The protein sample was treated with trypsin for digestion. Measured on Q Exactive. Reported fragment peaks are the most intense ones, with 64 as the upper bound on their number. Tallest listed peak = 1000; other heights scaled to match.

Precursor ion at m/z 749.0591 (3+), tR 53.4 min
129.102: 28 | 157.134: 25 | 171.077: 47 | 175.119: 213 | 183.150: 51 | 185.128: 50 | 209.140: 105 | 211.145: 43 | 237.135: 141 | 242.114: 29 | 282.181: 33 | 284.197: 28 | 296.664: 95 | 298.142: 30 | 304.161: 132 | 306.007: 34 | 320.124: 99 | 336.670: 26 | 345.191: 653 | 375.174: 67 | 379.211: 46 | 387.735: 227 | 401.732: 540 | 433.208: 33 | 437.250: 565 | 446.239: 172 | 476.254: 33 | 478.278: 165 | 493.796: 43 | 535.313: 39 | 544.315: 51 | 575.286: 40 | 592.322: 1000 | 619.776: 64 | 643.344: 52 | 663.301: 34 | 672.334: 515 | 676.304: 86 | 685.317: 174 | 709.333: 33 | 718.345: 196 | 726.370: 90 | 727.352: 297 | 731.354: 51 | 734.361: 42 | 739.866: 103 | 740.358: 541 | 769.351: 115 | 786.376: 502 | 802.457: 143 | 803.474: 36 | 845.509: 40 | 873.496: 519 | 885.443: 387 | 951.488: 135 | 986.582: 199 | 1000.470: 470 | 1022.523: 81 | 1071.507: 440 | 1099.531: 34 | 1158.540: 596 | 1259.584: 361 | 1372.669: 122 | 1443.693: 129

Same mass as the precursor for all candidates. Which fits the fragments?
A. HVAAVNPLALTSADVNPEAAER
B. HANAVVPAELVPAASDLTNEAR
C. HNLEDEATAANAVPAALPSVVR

A
Totals of matched b and y ions: 25 for A, 4 for B and 1 for C.

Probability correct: 0.99
Peak identities: LA-CO internal (157.134); y1 (175.119); PL-CO internal (183.150); LA internal (185.128); a2 (209.140); PL internal (211.145); b2 (237.135); PLA internal (282.181); b6++ (296.664); PEA internal (298.142); y2 (304.161); y6++ (336.670); b7++ (345.191); b4 (379.211); b8++ (401.732); b9++ (437.250); y4 (446.239); b5 (478.278); b10++ (493.796); b11-H2O++ (535.313); b11++ (544.315); b6 (592.322); y6 (672.334); y7-NH3 (769.351); y7 (786.376); b8 (802.457); b9 (873.496); y8 (885.443); b10 (986.582); y9 (1000.470); y10 (1071.507); y11 (1158.540); y12 (1259.584); y13 (1372.669)